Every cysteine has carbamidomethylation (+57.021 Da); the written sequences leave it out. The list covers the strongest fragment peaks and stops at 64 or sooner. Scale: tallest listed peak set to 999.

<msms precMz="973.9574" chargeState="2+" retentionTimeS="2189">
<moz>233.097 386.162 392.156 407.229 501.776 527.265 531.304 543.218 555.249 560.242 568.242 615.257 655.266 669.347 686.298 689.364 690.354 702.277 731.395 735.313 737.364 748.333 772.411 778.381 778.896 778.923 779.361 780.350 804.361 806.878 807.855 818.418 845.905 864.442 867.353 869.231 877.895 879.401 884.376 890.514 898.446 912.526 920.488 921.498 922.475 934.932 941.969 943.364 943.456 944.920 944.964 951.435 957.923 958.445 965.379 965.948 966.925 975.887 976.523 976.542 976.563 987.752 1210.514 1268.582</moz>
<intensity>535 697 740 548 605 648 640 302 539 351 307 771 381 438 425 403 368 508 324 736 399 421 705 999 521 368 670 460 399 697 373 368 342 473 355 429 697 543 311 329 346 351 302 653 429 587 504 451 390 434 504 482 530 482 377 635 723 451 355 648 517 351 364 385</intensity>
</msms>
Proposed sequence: YNNPAMLHNIDQEM(ox)LK [fairly confident, 90%]
Monoisotopic mass: 1945.9026 Da
Precursor error: -1.2 ppm
Backbone bonds with an ion: 5 of 15
Species: Homo sapiens
Annotation: 407.229: y3, 779.361: y6, 778.381: y13(2+), 392.156: b3, 560.242: b5, 804.361: b7, 543.218: b5-NH3

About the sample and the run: Sample: Homo sapiens. Experimental condition: material: esophagogastric junction tissue. Proteolysis: trypsin. Run on autoflex.